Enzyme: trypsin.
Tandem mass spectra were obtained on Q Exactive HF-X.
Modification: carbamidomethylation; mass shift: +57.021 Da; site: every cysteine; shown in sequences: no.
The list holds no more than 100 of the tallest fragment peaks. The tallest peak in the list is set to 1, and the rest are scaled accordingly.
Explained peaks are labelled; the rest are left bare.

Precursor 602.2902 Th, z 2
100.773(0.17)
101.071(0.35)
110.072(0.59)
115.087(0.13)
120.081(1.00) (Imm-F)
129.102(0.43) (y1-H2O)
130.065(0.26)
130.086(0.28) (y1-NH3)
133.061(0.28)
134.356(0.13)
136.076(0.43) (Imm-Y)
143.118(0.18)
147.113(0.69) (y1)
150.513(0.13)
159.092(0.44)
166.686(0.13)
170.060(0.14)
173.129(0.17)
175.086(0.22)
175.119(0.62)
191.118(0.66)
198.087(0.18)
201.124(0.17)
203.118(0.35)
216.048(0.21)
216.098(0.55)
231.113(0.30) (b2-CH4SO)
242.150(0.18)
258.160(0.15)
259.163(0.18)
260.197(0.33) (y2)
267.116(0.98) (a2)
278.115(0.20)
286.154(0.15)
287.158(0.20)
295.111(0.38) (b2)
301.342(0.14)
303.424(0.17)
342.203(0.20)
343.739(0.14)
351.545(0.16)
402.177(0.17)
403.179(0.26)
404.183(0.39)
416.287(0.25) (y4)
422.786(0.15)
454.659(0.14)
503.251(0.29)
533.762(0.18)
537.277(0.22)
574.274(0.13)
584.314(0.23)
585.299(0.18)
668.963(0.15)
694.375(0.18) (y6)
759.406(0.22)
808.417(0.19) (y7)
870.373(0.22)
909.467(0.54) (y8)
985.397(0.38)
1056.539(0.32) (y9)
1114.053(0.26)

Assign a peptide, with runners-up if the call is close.
M[+15.9949]FTNYDGVLK
Conf.: secure, 99%
Alternative assignments: none

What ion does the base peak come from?
That peak, m/z 120.081, is Imm-F: the immonium ion of phenylalanine.